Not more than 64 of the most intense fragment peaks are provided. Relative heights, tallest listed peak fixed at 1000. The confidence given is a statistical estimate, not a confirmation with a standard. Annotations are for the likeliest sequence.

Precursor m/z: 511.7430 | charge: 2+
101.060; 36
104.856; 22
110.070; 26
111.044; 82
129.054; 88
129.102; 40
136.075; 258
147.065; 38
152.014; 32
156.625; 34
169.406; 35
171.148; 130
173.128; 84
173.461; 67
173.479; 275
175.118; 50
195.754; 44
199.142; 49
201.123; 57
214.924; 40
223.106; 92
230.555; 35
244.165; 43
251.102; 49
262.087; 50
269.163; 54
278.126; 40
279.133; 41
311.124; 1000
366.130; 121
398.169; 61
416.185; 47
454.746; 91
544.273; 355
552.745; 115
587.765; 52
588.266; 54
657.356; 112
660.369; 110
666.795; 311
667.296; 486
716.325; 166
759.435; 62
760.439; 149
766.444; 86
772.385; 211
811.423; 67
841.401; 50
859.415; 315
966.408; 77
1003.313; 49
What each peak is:
m/z 544.27: y5
m/z 657.36: y6 +L
m/z 772.39: y7 +D
m/z 859.42: y8 +S
m/z 251.10: b2 +YS
m/z 366.13: b3 +D
m/z 129.10: y1-18
m/z 841.40: y8-18
m/z 223.11: a2
m/z 398.17: int(PQGD)
m/z 136.08: imm(Y)
Peptide: YSDLPQGDK (0.98)
Mods: none
Monoisotopic mass: 1021.4716 Da
Bonds covered: 4 of 8
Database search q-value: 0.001
Protein: Glutamine synthetase (gln1, B6JVF1)
Location: 19-27
Neutral mass: 1021.471 Da

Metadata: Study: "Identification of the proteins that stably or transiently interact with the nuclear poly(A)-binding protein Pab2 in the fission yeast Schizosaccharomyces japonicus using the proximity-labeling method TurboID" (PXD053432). Source organism: Schizosaccharomyces japonicus. Conditions of this sample: material: vegetative cells; genotype: Pab2-TurboID fusion; treatment: bait: Pab2-TurboID proximity labeling; extract: streptavidin enrichment of biotinylated proteins. The proteins had been digested by trypsin. Instrument used: Orbitrap Fusion. Fragmentation used: HCD.